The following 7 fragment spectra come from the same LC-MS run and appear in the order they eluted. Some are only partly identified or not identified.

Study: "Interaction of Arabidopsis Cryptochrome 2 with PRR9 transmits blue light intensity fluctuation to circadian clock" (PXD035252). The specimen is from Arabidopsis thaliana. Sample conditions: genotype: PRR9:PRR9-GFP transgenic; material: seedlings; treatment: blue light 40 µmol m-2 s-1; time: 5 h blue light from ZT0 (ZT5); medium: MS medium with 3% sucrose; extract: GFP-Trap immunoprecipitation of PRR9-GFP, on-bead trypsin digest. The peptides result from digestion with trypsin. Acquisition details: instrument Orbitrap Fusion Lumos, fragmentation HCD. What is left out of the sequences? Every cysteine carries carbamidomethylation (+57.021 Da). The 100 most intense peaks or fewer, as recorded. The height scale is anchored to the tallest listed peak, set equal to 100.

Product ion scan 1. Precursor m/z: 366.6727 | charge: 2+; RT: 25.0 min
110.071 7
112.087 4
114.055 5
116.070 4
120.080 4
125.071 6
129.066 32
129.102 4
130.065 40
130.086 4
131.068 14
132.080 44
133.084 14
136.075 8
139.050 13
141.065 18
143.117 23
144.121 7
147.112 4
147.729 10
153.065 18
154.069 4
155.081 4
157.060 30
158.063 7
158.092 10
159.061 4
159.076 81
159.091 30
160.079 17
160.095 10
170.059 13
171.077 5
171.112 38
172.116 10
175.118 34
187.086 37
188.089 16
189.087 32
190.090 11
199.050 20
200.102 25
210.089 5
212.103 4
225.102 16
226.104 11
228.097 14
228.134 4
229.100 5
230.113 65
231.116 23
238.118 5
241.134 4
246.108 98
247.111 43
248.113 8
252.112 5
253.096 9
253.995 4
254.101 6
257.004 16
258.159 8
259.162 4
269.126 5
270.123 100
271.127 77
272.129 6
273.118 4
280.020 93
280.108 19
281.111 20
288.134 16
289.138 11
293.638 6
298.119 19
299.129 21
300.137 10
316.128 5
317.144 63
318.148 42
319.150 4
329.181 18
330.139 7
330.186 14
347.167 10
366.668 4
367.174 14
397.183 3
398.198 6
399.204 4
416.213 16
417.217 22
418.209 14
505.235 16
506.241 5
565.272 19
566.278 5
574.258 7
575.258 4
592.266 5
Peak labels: nothing assigned
Proposed peptide: no reliable match

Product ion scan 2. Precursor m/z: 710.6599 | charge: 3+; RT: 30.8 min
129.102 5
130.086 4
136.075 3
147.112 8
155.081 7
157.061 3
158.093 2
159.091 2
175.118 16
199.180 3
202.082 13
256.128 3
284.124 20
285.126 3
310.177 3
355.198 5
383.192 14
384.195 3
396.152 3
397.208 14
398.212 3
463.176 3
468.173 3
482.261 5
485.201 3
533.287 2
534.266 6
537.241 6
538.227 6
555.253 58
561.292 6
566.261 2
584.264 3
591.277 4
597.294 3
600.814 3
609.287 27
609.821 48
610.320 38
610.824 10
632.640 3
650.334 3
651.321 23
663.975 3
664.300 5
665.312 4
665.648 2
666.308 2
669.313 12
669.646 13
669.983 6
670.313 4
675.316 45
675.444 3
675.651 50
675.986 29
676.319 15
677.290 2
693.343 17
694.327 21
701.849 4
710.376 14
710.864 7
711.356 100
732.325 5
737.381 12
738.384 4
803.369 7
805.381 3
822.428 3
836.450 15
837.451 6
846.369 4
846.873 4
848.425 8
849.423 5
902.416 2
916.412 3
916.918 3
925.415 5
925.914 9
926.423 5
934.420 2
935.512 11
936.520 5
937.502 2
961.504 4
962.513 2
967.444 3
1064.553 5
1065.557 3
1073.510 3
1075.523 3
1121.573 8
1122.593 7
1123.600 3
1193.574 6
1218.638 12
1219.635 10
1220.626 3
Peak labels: nothing assigned
Proposed peptide: none found

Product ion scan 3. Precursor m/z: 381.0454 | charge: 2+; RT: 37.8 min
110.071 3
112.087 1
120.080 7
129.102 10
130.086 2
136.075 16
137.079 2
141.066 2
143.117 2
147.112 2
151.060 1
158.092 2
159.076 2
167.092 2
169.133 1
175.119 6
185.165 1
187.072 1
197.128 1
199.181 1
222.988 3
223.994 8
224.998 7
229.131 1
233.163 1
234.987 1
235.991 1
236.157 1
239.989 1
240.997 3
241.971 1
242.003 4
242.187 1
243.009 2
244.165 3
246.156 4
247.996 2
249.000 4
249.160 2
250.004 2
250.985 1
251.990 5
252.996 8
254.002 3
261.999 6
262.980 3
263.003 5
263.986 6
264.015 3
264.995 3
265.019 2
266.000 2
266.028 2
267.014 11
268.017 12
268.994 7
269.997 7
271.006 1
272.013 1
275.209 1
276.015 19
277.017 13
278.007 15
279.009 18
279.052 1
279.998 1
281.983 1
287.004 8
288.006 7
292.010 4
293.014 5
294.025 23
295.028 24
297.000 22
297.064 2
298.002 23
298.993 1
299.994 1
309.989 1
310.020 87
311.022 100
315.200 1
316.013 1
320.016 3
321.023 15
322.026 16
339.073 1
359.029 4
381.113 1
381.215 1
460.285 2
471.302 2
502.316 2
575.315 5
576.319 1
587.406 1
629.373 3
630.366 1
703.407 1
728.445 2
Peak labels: nothing assigned
Proposed peptide: none found

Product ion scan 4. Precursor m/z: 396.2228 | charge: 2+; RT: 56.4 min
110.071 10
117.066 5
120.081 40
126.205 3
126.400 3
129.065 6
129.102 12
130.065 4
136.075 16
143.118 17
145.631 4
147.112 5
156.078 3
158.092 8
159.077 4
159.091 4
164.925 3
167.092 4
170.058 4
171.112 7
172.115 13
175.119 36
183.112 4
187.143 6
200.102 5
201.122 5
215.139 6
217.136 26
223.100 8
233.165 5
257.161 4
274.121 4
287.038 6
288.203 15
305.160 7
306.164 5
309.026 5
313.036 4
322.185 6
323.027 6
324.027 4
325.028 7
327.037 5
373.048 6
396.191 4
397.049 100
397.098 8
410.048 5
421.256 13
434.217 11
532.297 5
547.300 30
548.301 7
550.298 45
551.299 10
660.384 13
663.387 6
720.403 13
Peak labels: 175.119 y1; 322.185 y2; 421.256 y3; 550.298 y4; 663.387 y5; 720.403 y6; 129.065 b2; 158.092 y1-NH3; 305.160 y2-NH3; 120.081 immonium F; 551.299 y4 isotope
Proposed peptide: AGIEVFR [98%]
Monoisotopic mass: 790.4337 Da; Explained intensity: 30%; Backbone bonds with an ion: 6 of 6

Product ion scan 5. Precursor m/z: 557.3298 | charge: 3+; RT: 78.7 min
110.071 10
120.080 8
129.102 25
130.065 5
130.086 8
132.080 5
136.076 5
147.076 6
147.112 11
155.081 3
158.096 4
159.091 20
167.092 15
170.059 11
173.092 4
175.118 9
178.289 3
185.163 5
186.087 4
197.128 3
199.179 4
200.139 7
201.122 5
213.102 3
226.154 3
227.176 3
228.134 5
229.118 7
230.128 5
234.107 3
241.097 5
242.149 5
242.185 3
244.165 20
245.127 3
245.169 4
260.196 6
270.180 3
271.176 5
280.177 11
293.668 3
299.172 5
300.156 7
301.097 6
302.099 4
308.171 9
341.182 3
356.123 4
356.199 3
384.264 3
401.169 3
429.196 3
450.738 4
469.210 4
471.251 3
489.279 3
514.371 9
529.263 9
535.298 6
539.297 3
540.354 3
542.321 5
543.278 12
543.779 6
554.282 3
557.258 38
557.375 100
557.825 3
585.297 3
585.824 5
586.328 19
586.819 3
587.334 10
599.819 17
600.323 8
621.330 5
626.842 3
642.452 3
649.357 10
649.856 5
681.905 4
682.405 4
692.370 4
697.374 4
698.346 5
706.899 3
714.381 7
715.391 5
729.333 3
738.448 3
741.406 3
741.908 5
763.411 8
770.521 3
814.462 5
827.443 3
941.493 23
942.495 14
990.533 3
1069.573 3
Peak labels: nothing assigned
Proposed peptide: not identified

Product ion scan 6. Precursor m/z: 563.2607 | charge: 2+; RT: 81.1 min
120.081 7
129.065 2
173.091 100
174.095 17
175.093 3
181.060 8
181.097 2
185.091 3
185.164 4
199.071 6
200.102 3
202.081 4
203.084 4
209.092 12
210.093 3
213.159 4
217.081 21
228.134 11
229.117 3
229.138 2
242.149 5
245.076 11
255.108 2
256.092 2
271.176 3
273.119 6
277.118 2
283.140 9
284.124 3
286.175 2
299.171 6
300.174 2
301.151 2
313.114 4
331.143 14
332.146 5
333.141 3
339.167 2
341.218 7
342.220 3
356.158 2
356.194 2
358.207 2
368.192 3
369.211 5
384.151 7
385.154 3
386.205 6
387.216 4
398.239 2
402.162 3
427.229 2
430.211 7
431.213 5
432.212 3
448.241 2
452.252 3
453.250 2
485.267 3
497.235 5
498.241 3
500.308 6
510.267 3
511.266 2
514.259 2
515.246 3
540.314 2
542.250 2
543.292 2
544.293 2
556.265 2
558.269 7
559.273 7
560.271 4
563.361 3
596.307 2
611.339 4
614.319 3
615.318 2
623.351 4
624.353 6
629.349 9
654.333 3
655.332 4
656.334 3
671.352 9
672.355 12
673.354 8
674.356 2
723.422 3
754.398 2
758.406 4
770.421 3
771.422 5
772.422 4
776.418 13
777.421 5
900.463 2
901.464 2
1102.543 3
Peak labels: nothing assigned
Proposed peptide: not identified

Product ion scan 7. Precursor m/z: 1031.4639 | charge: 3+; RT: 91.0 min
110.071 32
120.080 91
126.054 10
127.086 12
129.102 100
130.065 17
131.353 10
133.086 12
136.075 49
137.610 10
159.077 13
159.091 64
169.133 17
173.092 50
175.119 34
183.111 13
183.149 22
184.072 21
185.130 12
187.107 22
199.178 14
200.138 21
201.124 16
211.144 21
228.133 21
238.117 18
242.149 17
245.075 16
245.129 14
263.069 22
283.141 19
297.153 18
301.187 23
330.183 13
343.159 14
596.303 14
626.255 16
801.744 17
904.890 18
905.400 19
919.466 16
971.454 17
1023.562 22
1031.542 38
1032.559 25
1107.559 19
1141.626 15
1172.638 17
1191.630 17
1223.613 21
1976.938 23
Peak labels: nothing assigned
Proposed peptide: no reliable match